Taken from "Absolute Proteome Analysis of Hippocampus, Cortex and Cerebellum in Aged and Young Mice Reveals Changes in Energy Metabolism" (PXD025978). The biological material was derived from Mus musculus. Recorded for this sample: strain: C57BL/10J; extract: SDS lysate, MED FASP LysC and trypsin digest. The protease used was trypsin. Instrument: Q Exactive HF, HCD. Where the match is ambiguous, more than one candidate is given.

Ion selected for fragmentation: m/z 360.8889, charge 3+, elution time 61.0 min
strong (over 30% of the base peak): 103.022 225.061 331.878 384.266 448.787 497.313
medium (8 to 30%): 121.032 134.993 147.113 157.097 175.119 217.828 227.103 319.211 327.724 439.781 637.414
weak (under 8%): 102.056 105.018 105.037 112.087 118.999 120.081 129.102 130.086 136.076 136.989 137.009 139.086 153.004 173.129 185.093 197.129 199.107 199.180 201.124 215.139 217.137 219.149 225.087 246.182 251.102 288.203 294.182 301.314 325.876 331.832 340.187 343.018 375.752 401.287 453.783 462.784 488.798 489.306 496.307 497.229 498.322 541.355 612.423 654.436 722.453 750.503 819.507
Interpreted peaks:
- 102.056: Imm-E
- 112.087: Imm-R-NH3
- 157.097: a2
- 175.119: y1
- 185.093: b2
- 199.107: int. PE-CO
- 227.103: int. PE
- 288.203: y2
- 319.211: y5-NH3^2
- 327.724: y5^2
- 331.878: y8^3
- 340.187: int. PEL
- 375.752: y6-NH3^2
- 384.266: y6^2
- 401.287: y3
- 439.781: y7-H2O^2
- 448.787: y7^2
- 488.798: y8-NH3^2
- 497.313: y8^2
- 637.414: y5-NH3
- 654.436: y5
- 750.503: y6-NH3
Candidate sequences: {"SPELPRILR": "very strong, 99%"}
Calculated mass: 1079.6451 Da | Error: -0.2 ppm | Explained intensity: 60% | Bonds covered: 7 of 8 | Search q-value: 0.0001 | Source protein: Lysophosphatidylserine lipase ABHD12 (Abhd12, Q99LR1) | Position in protein: 378-386 | Species: Mus musculus | Observed mass: 1079.645 Da | Stretches of unproven order: P5-R6